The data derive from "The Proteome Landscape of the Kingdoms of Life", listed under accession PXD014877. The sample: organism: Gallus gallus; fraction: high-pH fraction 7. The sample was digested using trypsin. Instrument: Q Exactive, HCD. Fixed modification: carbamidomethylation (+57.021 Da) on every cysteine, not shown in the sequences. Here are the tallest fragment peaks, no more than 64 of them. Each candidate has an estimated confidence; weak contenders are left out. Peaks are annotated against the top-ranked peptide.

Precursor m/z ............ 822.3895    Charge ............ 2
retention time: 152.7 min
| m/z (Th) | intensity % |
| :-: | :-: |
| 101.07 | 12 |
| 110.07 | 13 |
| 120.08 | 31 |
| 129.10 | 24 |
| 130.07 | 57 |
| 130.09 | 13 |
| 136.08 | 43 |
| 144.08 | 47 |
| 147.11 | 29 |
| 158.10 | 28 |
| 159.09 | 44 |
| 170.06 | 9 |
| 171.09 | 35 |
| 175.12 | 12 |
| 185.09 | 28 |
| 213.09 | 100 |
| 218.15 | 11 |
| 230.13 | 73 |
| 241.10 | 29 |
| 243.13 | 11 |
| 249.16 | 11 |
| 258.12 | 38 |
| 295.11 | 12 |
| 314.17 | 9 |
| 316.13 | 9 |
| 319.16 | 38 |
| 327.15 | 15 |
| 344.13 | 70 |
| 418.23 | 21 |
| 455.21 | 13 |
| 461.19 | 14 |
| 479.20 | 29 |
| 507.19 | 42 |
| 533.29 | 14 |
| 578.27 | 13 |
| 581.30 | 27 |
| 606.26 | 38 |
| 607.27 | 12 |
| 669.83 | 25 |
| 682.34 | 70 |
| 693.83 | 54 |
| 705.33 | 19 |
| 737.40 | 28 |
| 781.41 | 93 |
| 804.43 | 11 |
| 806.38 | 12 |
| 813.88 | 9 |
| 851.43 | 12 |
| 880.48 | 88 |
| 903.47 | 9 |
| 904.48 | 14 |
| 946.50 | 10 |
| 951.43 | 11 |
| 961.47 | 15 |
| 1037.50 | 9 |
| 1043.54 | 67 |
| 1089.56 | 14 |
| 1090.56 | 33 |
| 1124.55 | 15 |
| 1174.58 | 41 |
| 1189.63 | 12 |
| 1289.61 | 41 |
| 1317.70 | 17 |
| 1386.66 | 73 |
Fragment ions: 147.11 y1 +K, 319.16 y3 +GD, 418.23 y4 +V, 581.30 y5 +Y, 682.34 y6 +T, 781.41 y7 +V, 880.48 y8 +V, 1043.54 y9 +Y, 1174.58 y10 +M, 1289.61 y11 +D, 1386.66 y12 +P, 693.83 y12++, 258.12 b2 +WA, 129.10 y1-H2O, 130.09 y1-NH3, 230.13 a2, 813.88 precursor-NH3++, 185.09 internal PD-CO, 213.09 internal PD, 344.13 internal PDM, 507.19 internal PDMY, 606.26 internal PDMYV, 705.33 internal PDMYVV, 136.08 imm. Y, 159.09 imm. W
Rank 1: WAPDMYVVTYVGDK
Probability correct: 99%
Mass error: -3.5 ppm
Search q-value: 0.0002
Residues the ladder does not order: W1-A2, G12-D13